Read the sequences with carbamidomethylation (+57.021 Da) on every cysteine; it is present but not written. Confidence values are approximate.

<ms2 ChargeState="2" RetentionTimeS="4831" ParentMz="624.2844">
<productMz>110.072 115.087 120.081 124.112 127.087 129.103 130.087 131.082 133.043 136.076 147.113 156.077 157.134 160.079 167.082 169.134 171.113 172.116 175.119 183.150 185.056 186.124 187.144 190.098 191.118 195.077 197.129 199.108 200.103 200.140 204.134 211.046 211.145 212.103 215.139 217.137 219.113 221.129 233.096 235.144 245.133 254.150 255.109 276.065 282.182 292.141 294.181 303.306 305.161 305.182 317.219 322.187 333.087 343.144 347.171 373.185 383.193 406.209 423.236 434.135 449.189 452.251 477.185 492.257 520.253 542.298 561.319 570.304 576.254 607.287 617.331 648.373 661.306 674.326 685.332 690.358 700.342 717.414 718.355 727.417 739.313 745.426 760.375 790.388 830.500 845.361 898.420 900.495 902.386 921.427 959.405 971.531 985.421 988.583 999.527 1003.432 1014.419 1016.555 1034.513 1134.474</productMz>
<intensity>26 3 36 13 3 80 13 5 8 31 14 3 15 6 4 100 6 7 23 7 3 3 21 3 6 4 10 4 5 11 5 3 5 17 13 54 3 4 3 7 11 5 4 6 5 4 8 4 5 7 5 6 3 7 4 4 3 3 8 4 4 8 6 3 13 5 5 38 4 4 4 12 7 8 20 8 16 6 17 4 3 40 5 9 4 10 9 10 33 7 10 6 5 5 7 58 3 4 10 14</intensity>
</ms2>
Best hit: LMTGCDFTFR
Probability correct: 50%
Close rivals: IMTGCDFTFR - 50%
Precursor neutral mass: 1246.554 Da
What each peak is, taking the likeliest candidate: 120.081 -> Imm-F; 133.043 -> Imm-C(cam); 175.119 -> y1; 217.137 -> a2; 245.133 -> b2; 305.161 -> y2-NH3; 322.187 -> y2; 333.087 -> int(GCD); 406.209 -> y3-NH3; 423.236 -> y3; 434.135 -> int(TGCD); 570.304 -> y4; 685.332 -> y5; 845.361 -> y6; 902.386 -> y7; 985.421 -> y8-H2O; 1003.432 -> y8; 1134.474 -> y9

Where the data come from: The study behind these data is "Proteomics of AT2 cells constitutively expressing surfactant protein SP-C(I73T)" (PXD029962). This one is from Mus musculus. Conditions of this sample: strain: C57BL/6J; material: isolated lung alveolar type 2 cells; genotype: Sftpc I73T knock-in (I73T/CreERT). Peptides were generated by digestion with trypsin. Tandem mass spectra were obtained on Q Exactive HF by means of HCD fragmentation.